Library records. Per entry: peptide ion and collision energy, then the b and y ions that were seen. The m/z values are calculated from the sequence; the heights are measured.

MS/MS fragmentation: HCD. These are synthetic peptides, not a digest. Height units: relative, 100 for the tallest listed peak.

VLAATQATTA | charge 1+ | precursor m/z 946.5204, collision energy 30
191.103 (10)[y2] 213.160 (55)[b2] 284.197 (100)[b3] 292.150 (9)[y3] 355.234 (50)[b4]
363.187 (7)[y4] 456.282 (50)[b5] 491.246 (18)[y5] 584.340 (69)[b6] 592.294 (7)[y6]
655.377 (75)[b7] 756.425 (13)[b8]

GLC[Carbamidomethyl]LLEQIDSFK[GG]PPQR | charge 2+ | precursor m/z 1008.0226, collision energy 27
175.119 (3)[y1] 331.143 (13)[b3] 400.230 (4)[y3] 444.228 (14)[b4] 497.283 (100)[y4]
557.312 (11)[b5] 686.354 (9)[b6] 739.421 (18)[y5] 786.412 (3)[y12^2+] 814.413 (12)[b7]
842.954 (2)[y13^2+] 886.489 (7)[y6] 922.970 (4)[y14^2+] 927.497 (12)[b8] 973.521 (17)[y7]
1042.524 (3)[b9] 1088.548 (41)[y8] 1129.556 (3)[b10] 1201.632 (24)[y9] 1276.624 (4)[b11]
1329.691 (20)[y10] 1458.734 (23)[y11] 1518.762 (25)[b12] 1571.818 (8)[y12] 1684.902 (1)[y13]

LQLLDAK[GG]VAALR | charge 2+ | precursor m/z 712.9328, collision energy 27
175.119 (15)[y1] 242.150 (100)[b2] 288.203 (14)[y2] 355.234 (57)[b3] 359.240 (21)[y3]
430.277 (18)[y4] 468.318 (9)[b4] 529.346 (16)[y5] 583.345 (11)[b5] 592.362 (37)[y10^2+]
656.391 (20)[y11^2+] 771.484 (21)[y6] 842.521 (34)[y7] 896.520 (13)[b7] 957.548 (75)[y8]
1070.632 (68)[y9] 1183.716 (99)[y10]

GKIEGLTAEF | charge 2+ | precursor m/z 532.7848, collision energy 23
166.086 (90)[y1] 186.124 (4)[b2] 295.129 (10)[y2] 299.208 (2)[b3] 366.166 (3)[y3]
385.724 (3)[b8^2+] 428.250 (11)[b4] 467.214 (12)[y4] 485.272 (2)[b5] 598.356 (27)[b6]
637.319 (5)[y6] 699.404 (12)[b7] 766.362 (2)[y7] 770.441 (29)[b8] 879.446 (2)[y8]
899.483 (100)[b9]

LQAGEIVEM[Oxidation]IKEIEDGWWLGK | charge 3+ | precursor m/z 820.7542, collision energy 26
147.113 (4)[y1] 204.134 (7)[y2] 242.150 (62)[b2] 313.187 (13)[b3] 317.218 (4)[y3]
499.251 (4)[b5] 503.298 (4)[y4] 612.335 (4)[b6] 746.398 (9)[y6] 800.419 (4)[b14^2+]
810.908 (4)[y13^2+] 861.425 (4)[y7] 875.429 (9)[y14^2+] 924.964 (16)[y15^2+] 981.506 (16)[y16^2+]
990.468 (4)[y8] 1046.027 (7)[y17^2+] 1074.538 (29)[y18^2+] 1103.552 (4)[y9] 1110.056 (100)[y19^2+]
1232.595 (4)[y10]

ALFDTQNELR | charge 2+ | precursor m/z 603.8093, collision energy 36
175.119 (28)[y1] 185.128 (40)[b2] 288.203 (26)[y2] 332.197 (3)[b3] 380.701 (2)[y6^2+]
417.246 (7)[y3] 531.289 (29)[y4] 659.347 (28)[y5] 760.395 (88)[y6] 875.422 (96)[y7]
1022.490 (100)[y8]

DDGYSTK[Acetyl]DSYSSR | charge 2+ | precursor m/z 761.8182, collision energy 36
175.119 (13)[y1] 231.061 (50)[b2] 262.151 (10)[y2] 288.083 (49)[b3] 349.183 (22)[y3]
442.709 (3)[y7^2+] 451.146 (3)[b4] 493.233 (2)[y8^2+] 512.246 (12)[y4] 538.178 (1)[b5]
599.278 (67)[y5] 714.305 (55)[y6] 884.411 (43)[y7] 985.458 (46)[y8] 1072.491 (100)[y9]
1235.554 (5)[y10] 1292.575 (6)[y11]

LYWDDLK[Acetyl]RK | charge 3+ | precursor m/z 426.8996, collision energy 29
147.113 (23)[y1] 277.155 (4)[b2] 293.705 (14)[y4^2+] 303.214 (4)[y2] 351.219 (24)[y5^2+]
408.732 (52)[y6^2+] 473.319 (11)[y3] 501.772 (91)[y7^2+] 583.304 (33)[y8^2+] 586.404 (16)[y4]
701.430 (22)[y5] 816.457 (100)[y6] 1002.537 (10)[y7]